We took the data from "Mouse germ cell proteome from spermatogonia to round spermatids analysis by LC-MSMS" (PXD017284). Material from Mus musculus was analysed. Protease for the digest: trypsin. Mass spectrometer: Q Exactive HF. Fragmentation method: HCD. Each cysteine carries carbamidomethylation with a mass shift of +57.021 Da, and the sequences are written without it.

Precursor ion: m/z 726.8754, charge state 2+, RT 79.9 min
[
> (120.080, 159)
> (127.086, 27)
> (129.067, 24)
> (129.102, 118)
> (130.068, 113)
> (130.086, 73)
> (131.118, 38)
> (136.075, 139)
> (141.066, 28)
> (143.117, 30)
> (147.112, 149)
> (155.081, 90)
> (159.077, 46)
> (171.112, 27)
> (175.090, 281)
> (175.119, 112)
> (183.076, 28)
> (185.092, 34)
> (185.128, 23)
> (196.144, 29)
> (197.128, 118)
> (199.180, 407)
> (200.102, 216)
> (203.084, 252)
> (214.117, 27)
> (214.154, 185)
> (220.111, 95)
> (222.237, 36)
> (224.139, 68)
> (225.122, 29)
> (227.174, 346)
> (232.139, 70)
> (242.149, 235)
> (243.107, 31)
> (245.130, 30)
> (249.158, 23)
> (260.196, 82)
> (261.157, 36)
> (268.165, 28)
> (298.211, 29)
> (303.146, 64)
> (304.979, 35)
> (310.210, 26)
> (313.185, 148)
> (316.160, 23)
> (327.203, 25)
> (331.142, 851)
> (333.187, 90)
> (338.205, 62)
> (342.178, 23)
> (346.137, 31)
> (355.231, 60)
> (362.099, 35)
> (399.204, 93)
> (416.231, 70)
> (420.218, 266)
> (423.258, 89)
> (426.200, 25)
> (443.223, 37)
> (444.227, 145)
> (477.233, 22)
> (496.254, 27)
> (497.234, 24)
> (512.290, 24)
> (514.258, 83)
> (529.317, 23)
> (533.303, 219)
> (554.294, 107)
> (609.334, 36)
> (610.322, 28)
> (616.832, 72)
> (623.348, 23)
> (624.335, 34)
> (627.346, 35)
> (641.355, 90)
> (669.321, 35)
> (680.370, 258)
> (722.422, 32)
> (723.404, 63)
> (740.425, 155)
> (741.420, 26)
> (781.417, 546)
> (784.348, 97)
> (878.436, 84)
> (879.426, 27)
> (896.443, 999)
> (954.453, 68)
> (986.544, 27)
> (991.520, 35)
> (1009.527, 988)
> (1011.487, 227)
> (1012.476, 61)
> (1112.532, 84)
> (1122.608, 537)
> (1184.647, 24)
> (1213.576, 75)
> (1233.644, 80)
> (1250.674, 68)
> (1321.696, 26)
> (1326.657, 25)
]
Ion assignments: y1 +R 175.119, y2 +G 232.139, y3 +T 333.187, y4 +S 420.218, y5 +L 533.303, y6 +F 680.370, y7 +T 781.417, y8 +D 896.443, y9 +L 1009.527, y10 +L 1122.608, y11 +Q 1250.674, y12 +A 1321.696, b2 +MA 203.084, b3 +Q 331.142, b4 +L 444.227, y3-NH3 316.160, y8-H2O 878.436, y8-NH3 879.426, y9-H2O 991.520, y11-NH3 1233.644, y11-H2O^2+ 616.832, a2 175.090, a3 303.146, a4 416.231, int(TG-H2O) 141.066, int(TG) 159.077, int(AQ) 200.102, int(QL-CO) 214.154, int(QL) 242.149, int(FL) 261.157, int(AQL) 313.185, int(QLL) 355.231, int(LDTF) 477.233, imm(F) 120.080
Best candidate: MAQLLDTFLSTGR, almost certain, 99%
Modifications: none
Theoretical neutral mass: 1451.7442 Da
Precursor error: -5.5 ppm
Likely also present: ILATGANVILTTGGIDDMYLK, 3+, precursor 727.06. Ions: y1 147.112, b2 227.174, y2 260.196, b3 298.211, y3 423.258, b7 641.355, y5 669.321, b8 740.425, y6 784.348, y8 954.453, y11 1213.576, y12 1326.657